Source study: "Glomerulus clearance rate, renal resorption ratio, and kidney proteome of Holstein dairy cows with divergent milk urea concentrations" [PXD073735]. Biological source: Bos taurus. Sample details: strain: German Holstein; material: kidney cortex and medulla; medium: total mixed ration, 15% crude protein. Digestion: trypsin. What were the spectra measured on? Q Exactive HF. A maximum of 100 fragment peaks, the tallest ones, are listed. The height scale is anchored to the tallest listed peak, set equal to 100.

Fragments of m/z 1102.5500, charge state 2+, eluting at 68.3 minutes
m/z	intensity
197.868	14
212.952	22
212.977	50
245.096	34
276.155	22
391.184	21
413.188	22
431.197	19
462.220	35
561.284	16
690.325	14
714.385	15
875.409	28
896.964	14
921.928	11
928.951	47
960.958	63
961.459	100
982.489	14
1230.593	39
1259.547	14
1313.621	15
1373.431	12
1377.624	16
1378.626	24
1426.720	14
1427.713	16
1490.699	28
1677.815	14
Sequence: LGIPM(+15.99)SVLM(+15.99)GANIANEVADEK (99%)
Modifications: oxidation on M5 and oxidation on M9; Formula: C93H158N24O33S2; Monoisotopic mass: 2203.0865 Da; Bond coverage: 10 of 20; Protein: Glycerol-3-phosphate dehydrogenase [NAD(+)], cytoplasmic (GPD1, Q5EA88); Protein positions: 140-160; Residues whose order the peaks leave open: L1-I3, P4-V7, G10-I13, A14-N15, E20-K21
Peak labels:
ion	m/z
y18++ iso1	961.459
y18++	960.958
y18-CH4SO++	928.951
y12	1230.593
y4	462.220
y8	875.409
y14	1490.699
y13 iso1	1378.626
y2	276.155
y3	391.184
int PM(+15.99)SV	431.197
y14-CH4SO iso1	1427.713
y13	1377.624
y5	561.284
b7	714.385
y14-CH4SO	1426.720
y6	690.325